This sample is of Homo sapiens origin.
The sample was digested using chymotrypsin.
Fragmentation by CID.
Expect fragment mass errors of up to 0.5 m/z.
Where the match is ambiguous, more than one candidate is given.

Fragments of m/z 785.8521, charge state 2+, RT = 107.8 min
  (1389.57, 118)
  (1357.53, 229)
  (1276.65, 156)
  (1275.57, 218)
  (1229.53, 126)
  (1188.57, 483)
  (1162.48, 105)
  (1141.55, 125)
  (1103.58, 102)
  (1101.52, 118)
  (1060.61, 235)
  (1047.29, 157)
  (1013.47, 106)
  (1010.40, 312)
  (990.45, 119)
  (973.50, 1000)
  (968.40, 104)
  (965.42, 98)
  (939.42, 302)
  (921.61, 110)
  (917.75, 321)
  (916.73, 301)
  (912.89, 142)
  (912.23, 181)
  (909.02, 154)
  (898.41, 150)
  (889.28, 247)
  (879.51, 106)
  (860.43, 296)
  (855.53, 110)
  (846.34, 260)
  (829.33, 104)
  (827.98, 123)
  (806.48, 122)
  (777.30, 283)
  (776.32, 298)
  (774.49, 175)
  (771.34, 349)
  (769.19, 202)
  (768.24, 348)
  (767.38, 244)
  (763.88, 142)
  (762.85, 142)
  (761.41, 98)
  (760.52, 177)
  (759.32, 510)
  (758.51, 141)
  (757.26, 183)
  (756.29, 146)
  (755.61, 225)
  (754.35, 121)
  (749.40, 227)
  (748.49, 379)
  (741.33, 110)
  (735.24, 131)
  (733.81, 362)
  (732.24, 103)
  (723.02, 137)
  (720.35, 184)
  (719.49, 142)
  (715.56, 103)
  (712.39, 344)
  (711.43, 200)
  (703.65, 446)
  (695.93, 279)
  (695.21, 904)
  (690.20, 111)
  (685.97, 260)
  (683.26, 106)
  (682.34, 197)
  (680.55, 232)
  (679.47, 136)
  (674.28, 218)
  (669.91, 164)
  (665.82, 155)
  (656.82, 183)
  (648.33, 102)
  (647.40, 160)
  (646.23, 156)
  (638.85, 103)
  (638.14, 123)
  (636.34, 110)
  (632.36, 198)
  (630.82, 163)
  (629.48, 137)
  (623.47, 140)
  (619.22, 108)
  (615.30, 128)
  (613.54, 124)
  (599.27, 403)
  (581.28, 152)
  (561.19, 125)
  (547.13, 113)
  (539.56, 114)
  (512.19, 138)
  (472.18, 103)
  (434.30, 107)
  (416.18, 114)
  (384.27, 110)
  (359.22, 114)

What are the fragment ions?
{"b(3)": 359.22, "b(5)": 561.19, "y(5)": 581.28, "b(6)-NH3": 615.30, "b(6)": 632.36, "y(6)": 682.34, "y(6) M+1": 683.26, "b(8)": 889.28, "y(8)": 939.42, "b(9)": 990.45, "y(9)": 1010.40, "b(10)": 1047.29, "y(10)": 1141.55, "b(11)": 1162.48, "b(13)": 1389.57}

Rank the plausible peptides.
1) NLMAMAQETGDNLY (prob. 0.99)